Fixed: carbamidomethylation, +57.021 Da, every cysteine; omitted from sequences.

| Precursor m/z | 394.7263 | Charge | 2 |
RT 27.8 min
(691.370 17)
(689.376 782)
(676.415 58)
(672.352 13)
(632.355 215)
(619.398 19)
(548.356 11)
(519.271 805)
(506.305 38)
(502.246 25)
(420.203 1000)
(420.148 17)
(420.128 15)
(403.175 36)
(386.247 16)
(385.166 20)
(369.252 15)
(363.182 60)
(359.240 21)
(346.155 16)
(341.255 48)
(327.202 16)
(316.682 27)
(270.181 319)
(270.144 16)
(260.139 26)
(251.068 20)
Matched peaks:
363.182 → y3
420.203 → y4
519.271 → y5
260.139 → y5++
632.355 → y6
316.682 → y6++
689.376 → y7
270.181 → b3
369.252 → b4
346.155 → y3-NH3
403.175 → y4-NH3
502.246 → y5-NH3
672.352 → y7-NH3
341.255 → a4
327.202 → int. GLVG
Peptide matches:
  VGLVGMGR	very high
PTMs: none
Molecular formula: C33H61N11O9S
Explained intensity: 93%
Cleavages seen: 5 of 7
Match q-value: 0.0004
Source protein: Antifreeze protein (MXAN_5582, Q1D0V2)
Protein's organism: Myxococcus xanthus
Neutral mass: 787.438 Da
Order taken from the database: M6-R8

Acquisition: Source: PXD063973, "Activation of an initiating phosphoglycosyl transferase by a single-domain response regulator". The origin of the sample is Myxococcus xanthus DK 1622. Experimental condition: strain: DK1622 background; material: cells. Enzyme: trypsin. Tandem mass spectra were obtained on Orbitrap Exploris 480 by means of HCD fragmentation.